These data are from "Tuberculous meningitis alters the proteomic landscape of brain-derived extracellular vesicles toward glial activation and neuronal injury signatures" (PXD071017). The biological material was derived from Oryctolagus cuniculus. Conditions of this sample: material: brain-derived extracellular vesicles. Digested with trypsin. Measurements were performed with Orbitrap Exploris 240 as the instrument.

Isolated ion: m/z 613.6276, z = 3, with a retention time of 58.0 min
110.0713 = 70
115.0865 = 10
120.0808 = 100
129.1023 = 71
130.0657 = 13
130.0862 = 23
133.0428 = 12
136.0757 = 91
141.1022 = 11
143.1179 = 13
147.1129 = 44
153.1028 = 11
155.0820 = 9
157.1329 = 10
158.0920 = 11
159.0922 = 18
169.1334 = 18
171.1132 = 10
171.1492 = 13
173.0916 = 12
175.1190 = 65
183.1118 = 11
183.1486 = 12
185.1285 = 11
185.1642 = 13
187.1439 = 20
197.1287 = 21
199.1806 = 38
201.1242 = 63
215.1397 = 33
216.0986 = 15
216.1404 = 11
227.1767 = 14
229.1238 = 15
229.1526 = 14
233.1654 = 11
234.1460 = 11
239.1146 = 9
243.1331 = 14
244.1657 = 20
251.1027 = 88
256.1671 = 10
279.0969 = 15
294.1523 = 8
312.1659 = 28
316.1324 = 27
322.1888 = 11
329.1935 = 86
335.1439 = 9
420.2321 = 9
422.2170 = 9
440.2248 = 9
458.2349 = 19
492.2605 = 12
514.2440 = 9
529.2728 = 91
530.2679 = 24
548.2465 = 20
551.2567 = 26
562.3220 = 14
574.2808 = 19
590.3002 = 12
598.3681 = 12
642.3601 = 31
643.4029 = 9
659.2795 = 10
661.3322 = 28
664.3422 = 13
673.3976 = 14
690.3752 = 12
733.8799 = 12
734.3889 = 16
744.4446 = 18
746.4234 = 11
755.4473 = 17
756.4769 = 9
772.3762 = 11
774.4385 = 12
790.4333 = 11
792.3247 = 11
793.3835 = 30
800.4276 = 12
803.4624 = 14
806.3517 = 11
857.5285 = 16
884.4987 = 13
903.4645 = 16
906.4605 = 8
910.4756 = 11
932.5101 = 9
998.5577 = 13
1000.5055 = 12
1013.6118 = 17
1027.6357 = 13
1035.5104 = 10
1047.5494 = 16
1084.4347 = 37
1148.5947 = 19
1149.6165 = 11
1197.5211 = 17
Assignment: DYFGAHTYELLAEPGR
Match probability: 99%
Mods: none | Formula: C84H119N21O26 | Precursor error: -1.4 ppm | Cleavages seen: 9 of 15 | Protein match: 6-phosphogluconate dehydrogenase, decarboxylating (PGD, G1T7Z0) | Position in protein: 448-463
Labelled peaks:
175.1190  y1
329.1935  y3
458.2349  y4
529.2728  y5
642.3601  y6
755.4473  y7
1047.5494  y9
1148.5947  y10
279.0969  b2
792.3247  b7
1084.4347  b9
1197.5211  b10
158.0920  y1-17
312.1659  y3-17
440.2248  y4-18
772.3762  y14-17^2+
251.1027  a2
155.0820  internal-PG
157.1329  internal-LA-28
185.1285  internal-LA
199.1806  internal-LL-28
215.1397  internal-EL-28
227.1767  internal-LL
239.1146  internal-HT
243.1331  internal-EL
110.0713  Imm-H
120.0808  Imm-F
136.0757  Imm-Y
216.1404  internal-EL-28 13C